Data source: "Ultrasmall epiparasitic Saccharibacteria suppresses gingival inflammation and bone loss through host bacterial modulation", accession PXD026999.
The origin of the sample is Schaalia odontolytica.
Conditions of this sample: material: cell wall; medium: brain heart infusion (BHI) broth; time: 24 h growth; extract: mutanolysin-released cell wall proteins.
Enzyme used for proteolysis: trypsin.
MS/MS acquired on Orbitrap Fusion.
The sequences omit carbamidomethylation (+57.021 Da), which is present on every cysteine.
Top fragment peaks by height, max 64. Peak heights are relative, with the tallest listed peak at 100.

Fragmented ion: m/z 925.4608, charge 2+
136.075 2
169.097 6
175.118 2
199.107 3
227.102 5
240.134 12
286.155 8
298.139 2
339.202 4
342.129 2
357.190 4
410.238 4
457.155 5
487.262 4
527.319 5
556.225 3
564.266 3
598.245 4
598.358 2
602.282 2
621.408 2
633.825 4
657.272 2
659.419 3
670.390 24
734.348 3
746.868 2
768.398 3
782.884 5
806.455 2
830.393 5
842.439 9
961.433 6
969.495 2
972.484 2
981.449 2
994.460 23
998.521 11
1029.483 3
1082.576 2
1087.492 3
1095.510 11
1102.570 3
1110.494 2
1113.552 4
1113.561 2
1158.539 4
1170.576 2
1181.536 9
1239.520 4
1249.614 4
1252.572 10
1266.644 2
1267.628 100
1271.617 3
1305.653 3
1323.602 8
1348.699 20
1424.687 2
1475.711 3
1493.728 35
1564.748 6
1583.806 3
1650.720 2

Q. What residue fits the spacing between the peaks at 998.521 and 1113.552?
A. The residue matching the gap of 115.031 is asparagine (N) with deamidation, residue mass 115.027.

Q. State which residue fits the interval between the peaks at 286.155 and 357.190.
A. Measured gap 71.035 versus residue mass 71.037: a match to alanine (A).

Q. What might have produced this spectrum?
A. VWAPEPGN[Deamidated]GVGDPVEVAR [99%]

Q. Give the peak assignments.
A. y13 at 1267.628, y15 at 1493.728, y6 at 670.390, y10 at 998.521, y8 at 842.439, b2 at 286.155, internal AP at 169.097, y16 at 1564.748, internal PE at 227.102, y16^2 at 782.884, y11 at 1113.552, b3 at 357.190, y13-H2O at 1249.614, y7-NH3 at 768.398, internal PE-CO at 199.107, y15-H2O at 1475.711, internal APE at 298.139, y12 at 1170.576, y1 at 175.118

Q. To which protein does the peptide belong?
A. Signal recognition particle protein (ffh, A0A857AB05), residues 158 to 175.

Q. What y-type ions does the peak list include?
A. y1, y6, y8, y10, y11, y12, y13, y15 and y16.

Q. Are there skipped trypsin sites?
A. None.